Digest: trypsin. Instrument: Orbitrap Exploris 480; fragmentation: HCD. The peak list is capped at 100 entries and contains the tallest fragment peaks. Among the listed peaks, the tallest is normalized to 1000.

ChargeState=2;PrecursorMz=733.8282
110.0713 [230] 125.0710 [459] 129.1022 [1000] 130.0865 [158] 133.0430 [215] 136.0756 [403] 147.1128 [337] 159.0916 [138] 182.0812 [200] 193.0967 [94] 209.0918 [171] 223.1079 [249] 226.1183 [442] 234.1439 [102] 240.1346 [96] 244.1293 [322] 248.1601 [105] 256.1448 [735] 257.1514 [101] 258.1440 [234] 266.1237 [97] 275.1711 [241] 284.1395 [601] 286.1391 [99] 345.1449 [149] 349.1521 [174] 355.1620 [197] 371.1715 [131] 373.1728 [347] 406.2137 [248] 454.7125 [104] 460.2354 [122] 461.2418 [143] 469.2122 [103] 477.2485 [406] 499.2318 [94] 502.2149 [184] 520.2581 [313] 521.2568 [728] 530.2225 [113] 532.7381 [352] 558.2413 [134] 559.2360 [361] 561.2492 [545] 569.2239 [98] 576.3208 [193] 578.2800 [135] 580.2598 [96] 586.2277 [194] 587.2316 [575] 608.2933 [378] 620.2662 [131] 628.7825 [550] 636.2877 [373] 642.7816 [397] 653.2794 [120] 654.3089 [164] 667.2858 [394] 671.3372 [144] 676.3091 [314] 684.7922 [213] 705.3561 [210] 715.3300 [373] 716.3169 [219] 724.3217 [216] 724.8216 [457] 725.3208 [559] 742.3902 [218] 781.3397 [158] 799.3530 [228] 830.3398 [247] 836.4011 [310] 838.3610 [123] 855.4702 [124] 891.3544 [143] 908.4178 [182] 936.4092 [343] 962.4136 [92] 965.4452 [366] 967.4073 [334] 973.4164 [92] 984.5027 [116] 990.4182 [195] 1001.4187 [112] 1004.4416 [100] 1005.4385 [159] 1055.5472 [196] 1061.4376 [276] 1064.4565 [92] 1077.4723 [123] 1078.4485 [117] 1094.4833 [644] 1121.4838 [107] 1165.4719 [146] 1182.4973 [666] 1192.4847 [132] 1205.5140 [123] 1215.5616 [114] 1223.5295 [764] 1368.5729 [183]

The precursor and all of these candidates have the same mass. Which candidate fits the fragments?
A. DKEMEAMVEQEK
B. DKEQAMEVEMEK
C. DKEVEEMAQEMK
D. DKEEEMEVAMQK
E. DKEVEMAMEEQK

DKEEEMEVAMQK (D). The number of matched b and y ions is 6 for A, 6 for B, 6 for C, 17 for D and 8 for E.

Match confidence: high, 99%
What each peak is: y1-H2O = 129.10; y10 = 1223.53; y9 = 1094.48; parent-NH3++ = 725.32; parent-H2O++ = 724.82; b2-H2O = 226.12; y4 = 477.25; y8 = 965.45; b3 = 373.17; y1 = 147.11; b2 = 244.13; y11++ = 676.31; y7 = 836.40; b9 = 1061.44; y3 = 406.21; y2 = 275.17; y2-NH3 = 258.14; y6 = 705.36; b3-H2O = 355.16; b8 = 990.42; y5 = 576.32; b4 = 502.21; y1-NH3 = 130.09; b10 = 1192.48; y10-H2O = 1205.51; y9-NH3 = 1077.47; a8 = 962.41